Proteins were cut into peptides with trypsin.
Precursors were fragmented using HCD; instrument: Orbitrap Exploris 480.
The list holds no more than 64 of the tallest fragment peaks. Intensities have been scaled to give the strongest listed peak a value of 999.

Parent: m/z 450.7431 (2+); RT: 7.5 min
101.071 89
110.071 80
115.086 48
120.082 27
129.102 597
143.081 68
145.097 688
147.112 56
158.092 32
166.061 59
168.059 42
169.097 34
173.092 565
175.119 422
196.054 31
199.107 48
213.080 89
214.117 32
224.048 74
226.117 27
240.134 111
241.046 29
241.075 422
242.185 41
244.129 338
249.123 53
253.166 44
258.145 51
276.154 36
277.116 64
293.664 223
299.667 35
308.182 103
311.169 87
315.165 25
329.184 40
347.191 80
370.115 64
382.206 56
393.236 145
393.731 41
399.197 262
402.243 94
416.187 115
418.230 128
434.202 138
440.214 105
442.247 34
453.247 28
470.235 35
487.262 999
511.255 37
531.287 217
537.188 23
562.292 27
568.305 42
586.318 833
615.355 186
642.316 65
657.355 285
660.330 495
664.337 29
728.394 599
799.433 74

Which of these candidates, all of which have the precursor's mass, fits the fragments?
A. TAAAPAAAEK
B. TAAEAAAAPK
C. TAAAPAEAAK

A
Count the b and y ions that match: 13 for A, 7 for B and 11 for C.

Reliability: 99%
Annotation: y6 = 586.318, a2 = 145.097, y8 = 728.394, y1-H2O = 129.102, b2 = 173.092, b3 = 244.129, y7 = 657.355, y6 2+ = 293.664, y4 = 418.230, int(AAP) = 240.134, int(PAAAE) = 440.214, int(AAAP) = 311.169, y3 = 347.191, y9 = 799.433, int(AA) = 143.081, y1 = 147.112, y2-H2O = 258.145, int(AA-CO) = 115.086, y6-H2O = 568.305, y7 2+ = 329.184, y2 = 276.154, int(AP) = 169.097, int(AAA) = 214.117, b3-H2O = 226.117, b4 = 315.165